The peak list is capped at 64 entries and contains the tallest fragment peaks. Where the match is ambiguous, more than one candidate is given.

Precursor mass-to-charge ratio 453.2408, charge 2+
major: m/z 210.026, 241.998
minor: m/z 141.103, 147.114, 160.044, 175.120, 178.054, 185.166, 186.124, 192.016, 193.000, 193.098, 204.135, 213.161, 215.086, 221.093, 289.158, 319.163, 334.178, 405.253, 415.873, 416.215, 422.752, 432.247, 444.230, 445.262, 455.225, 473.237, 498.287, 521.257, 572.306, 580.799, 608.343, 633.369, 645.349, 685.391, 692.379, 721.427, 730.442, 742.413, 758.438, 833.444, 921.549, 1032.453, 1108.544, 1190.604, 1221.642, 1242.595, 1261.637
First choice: YGLVGPN[Deamidated]GK - near certain
Modifications: deamidation on N7; Mass error: +1.8 ppm; Share of listed intensity explained: 25%; Bond coverage: 8 of 8; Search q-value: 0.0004; Order not shown by the fragments: none
Interpreted peaks:
147.114,y1+ +K
204.135,y2+ +G
319.163,y3+ +N[Deamidated]
416.215,y4+ +P
473.237,y5+ +G
572.306,y6+ +V
685.391,y7+ +L
742.413,y8+ +G
221.093,b2+ +YG
334.178,b3+ +L
186.124,y2-H2O+
193.098,a2+

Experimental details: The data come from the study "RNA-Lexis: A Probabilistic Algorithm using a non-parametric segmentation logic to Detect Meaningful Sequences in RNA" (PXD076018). The origin of the sample is Homo sapiens. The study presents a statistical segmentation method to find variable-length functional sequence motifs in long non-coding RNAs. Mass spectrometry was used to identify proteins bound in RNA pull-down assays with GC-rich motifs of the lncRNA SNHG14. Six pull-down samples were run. Proteolytic enzyme: trypsin. For these measurements the instrument was Orbitrap Exploris 480. Peaks come from MaxQuant's processed lists, in which most multiply charged fragments are given as 1+.